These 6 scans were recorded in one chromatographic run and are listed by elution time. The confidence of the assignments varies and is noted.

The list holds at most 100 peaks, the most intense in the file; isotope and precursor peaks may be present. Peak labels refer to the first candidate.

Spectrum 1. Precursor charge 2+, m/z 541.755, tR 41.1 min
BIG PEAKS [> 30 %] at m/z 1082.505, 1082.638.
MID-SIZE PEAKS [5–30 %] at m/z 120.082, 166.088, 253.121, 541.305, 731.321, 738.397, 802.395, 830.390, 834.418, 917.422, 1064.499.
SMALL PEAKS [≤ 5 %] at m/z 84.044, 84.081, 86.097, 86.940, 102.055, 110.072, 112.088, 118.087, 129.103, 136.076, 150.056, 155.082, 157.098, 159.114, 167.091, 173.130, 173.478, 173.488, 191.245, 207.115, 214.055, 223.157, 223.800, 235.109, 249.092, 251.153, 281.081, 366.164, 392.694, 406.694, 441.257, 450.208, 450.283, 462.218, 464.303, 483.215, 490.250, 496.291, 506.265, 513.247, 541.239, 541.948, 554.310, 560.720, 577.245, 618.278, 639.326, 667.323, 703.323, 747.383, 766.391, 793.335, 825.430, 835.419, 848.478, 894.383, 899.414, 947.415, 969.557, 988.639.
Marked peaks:
y(1): 166.088
y(2): 253.121
y(5): 506.265
y(8): 834.418
b(2): 249.092
b(4): 462.218
b(5): 577.245
b(7): 731.321
b(7)^2: 366.164
b(8): 830.390
b(9): 917.422
y(2)-H2O: 235.109
b(5)-CH4SO: 513.247
b(7)-CH4SO: 667.323
b(8)-CH4SO: 766.391
b(8)-H2O^2: 406.694
b(9)-H2O: 899.414
b(9)-H2O^2: 450.208
a(7): 703.323
a(8): 802.395
prec: 1082.505
Imm-R-NH3: 112.088
Imm-F: 120.082
y(1) M+1: 167.091
y(8) M+1: 835.419
Top hit: TM(ox)GRDPGVSF, probability 90%
Formula: C45H71N13O16S
Precursor neutral mass: 1081.495 Da

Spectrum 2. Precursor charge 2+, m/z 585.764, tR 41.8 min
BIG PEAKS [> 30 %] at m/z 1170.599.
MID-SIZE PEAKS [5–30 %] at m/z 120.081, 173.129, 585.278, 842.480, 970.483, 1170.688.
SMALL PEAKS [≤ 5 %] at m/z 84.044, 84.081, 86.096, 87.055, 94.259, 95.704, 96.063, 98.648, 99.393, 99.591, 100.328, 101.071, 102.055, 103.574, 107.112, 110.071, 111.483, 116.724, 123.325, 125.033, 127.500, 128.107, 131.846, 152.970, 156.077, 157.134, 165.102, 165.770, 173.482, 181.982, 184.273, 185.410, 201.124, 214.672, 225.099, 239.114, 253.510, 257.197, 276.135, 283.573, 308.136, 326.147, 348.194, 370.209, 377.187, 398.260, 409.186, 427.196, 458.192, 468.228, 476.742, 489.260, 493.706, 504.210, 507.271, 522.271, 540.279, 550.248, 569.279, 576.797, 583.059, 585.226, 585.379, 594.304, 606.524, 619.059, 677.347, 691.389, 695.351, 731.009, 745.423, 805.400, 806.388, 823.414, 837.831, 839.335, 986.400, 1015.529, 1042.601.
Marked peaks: nothing assigned
Top hit: no confident match
Precursor neutral mass: 1169.513 Da
Some peaks fit a peptide that may have been co-isolated: SLFQTSHTLH, charge 2, m/z 585.80; its peaks: y(1) 156.077, b(2) 201.124, b(3) 348.194, y(3) 370.209, y(4) 507.271, y(5) 594.304, y(6) 695.351

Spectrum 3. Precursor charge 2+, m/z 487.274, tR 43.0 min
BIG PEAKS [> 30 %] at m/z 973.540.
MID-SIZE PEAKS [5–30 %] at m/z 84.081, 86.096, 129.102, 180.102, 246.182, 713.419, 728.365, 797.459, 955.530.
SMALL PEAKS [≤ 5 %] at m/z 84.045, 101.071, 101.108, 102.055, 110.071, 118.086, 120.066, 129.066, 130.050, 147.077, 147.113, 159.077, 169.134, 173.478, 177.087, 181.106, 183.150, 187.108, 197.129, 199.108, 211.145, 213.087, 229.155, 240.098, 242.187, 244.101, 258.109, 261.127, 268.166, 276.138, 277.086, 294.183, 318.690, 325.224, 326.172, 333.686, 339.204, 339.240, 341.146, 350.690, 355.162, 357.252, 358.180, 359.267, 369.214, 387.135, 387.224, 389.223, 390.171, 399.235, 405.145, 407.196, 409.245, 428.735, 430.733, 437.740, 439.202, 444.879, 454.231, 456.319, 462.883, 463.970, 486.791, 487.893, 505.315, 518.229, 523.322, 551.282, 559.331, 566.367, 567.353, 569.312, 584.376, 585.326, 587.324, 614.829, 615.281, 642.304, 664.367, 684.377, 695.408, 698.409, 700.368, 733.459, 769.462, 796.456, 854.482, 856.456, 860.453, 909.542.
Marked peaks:
y(1): 118.086
y(2): 246.182
y(3): 359.267
y(4): 456.319
y(5): 584.376
y(6): 713.419
y(7): 860.453
y(7)^2: 430.733
b(2): 261.127
b(3): 390.171
b(4): 518.229
b(5): 615.281
b(6): 728.365
b(7): 856.456
b(7)^2: 428.735
y(2)-NH3: 229.155
y(5)-NH3: 567.353
y(6)-H2O: 695.408
y(7)-CH4SO: 796.456
b(2)-CH4SO: 197.129
b(3)-CH4SO: 326.172
b(4)-CH4SO: 454.231
b(5)-CH4SO: 551.282
b(6)-CH4SO: 664.367
a(6): 700.368
prec: 973.540
Imm-E-H2O: 84.045
Imm-K-NH3: 84.081
Imm-L/I: 86.096
Imm-Q: 101.071
Imm-K: 101.108
Imm-E: 102.055
Top hit: LM(ox)EQPIKV, probability 95%
Formula: C43H76N10O13S
Precursor neutral mass: 972.533 Da
Another precursor seems to contribute: KM(ox)LPTPIGT, charge 2, m/z 487.27; its peaks: y(1) 120.066, y(2) 177.087, b(2) 276.138, y(4) 387.224, b(3) 389.223, y(6) 585.326, b(5) 587.324, b(6) 684.377, y(7) 698.409, b(7) 797.459, b(8) 854.482

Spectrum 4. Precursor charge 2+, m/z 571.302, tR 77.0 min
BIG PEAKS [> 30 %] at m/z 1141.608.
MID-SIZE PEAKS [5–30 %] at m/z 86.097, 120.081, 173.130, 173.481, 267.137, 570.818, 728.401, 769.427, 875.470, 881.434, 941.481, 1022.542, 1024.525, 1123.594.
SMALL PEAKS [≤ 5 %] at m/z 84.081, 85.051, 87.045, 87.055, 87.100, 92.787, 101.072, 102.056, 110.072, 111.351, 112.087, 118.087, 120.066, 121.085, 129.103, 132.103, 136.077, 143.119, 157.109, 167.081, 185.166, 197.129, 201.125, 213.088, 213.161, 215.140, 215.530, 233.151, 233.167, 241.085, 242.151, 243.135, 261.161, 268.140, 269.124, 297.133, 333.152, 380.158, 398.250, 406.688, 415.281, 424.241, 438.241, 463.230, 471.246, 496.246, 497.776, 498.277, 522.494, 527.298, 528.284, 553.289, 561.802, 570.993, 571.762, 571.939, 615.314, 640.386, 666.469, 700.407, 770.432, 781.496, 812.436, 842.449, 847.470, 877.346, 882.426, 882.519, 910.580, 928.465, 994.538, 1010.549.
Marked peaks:
y(1): 120.066
y(2): 267.137
y(6): 812.436
y(7): 941.481
y(7)^2: 471.246
b(2): 201.125
b(5): 615.314
b(6): 728.401
b(7): 875.470
b(7)^2: 438.241
b(8): 1022.542
y(1)-H2O: 102.056
a(2): 173.130
a(6): 700.407
a(7): 847.470
a(8): 994.538
int(LEER): 528.284
Imm-L/I: 86.097
Imm-R-NH3: 112.087
Imm-F: 120.081
Imm-L/I M+1: 87.100
Imm-F M+1: 121.085
y(2) M+1: 268.140
Top hit: SLEERIFFT, probability 85%
Formula: C53H80N12O16
Precursor neutral mass: 1140.589 Da

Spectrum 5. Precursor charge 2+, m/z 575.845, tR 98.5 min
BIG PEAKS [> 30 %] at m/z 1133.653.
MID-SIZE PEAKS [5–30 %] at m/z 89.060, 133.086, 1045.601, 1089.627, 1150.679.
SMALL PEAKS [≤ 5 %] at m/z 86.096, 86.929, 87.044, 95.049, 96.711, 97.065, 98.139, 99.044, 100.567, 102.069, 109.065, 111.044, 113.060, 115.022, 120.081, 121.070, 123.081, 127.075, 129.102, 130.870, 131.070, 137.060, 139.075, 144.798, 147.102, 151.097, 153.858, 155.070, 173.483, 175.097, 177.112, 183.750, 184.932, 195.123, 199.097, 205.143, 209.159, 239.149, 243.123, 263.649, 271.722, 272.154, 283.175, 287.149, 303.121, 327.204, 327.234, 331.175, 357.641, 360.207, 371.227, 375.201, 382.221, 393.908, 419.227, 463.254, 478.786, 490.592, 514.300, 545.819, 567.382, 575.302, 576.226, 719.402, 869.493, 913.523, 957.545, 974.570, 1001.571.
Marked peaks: nothing assigned
Top hit: no peptide assigned
Precursor neutral mass: 1149.675 Da

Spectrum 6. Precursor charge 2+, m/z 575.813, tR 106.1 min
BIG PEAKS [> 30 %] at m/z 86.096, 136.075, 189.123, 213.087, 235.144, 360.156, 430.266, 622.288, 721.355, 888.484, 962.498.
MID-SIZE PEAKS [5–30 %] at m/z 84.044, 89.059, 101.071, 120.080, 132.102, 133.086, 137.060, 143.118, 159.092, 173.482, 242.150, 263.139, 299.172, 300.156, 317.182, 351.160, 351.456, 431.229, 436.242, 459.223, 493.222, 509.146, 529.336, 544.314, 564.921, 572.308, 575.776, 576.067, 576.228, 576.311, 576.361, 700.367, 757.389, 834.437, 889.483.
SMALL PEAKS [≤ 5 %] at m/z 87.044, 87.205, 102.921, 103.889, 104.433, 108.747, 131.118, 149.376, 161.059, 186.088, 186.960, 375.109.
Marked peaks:
y(1): 132.102
y(2): 189.123
y(3): 317.182
y(4): 430.266
y(5): 529.336
y(8): 888.484
b(2): 263.139
b(5): 622.288
b(6): 721.355
b(7): 834.437
b(8): 962.498
y(3)-H2O: 299.172
y(3)-NH3: 300.156
a(2): 235.144
int(QG): 186.088
int(PD): 213.087
int(LQ): 242.150
int(PDF): 360.156
int(VPDF): 459.223
int(PDFVL): 572.308
int(PDFVLQ): 700.367
Imm-Q-NH3: 84.044
Imm-L/I: 86.096
Imm-Q: 101.071
Imm-F: 120.080
Imm-Y: 136.075
y(8) M+1: 889.483
Top hit: YVPDFVLQGI, probability 98%
Formula: C56H83N11O15
Precursor neutral mass: 1149.611 Da

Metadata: The material is from Homo sapiens. Conditions of this sample: run type: fraction series; strain: SK-N-MC expressing HLA-A*02:01; material: cells; health: Ewing sarcoma; treatment: untreated; extract: HLA class I peptides (bb7.2 immunoprecipitation); fraction: 8. The workflow contained no protease digestion step. The mass spectrometer was Orbitrap Fusion.